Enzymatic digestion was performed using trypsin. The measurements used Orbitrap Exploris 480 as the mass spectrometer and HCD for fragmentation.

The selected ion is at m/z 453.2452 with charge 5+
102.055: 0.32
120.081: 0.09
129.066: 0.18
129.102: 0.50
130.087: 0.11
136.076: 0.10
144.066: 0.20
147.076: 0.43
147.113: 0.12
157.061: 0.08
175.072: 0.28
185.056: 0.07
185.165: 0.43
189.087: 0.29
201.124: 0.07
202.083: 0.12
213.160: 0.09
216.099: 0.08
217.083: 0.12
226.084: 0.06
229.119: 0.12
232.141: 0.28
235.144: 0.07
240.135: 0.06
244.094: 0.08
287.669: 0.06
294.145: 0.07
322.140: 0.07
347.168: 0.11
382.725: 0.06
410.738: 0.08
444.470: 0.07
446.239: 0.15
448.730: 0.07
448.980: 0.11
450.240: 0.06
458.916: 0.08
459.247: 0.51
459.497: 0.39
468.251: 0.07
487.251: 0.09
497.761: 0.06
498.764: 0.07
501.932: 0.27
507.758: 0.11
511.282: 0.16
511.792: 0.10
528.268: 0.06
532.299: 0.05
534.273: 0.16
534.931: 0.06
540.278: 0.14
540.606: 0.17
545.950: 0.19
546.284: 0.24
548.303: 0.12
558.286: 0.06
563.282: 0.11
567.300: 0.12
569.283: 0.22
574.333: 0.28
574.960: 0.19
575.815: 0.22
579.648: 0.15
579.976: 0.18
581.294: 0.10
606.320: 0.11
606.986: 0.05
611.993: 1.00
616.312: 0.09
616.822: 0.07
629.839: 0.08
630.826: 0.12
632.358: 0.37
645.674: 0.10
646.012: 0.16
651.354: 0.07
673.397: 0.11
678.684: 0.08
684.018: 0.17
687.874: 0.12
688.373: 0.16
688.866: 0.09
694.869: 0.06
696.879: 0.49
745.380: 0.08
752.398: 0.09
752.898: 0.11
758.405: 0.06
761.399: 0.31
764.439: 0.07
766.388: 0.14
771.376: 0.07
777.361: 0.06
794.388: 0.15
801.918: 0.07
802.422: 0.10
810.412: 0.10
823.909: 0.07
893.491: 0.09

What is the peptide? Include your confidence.
  VIDTPGMRVTEKDFVKVDGR | 0.99

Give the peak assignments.
102.055 → E immonium
120.081 → F immonium
185.165 → a2
213.160 → b2
232.141 → y2
287.669 → y5^2
347.168 → y3
410.738 → y7^2
446.239 → y4
459.247 → y8-H2O^2
468.251 → y8^2
532.299 → y9^2
574.333 → y5
579.648 → y15^3
611.993 → y16^3
645.674 → y17^3
646.012 → y17^3 13C
673.397 → y6
684.018 → y18^3
687.874 → y12-H2O^2
688.373 → y12-H2O^2 13C
696.879 → y12^2

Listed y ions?
y2, y3, y4, y5, y6, y7, y8, y9, y12, y15, y16, y17 and y18.

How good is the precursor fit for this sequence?
The theoretical m/z is 453.2440, which gives an error of +2.6 ppm.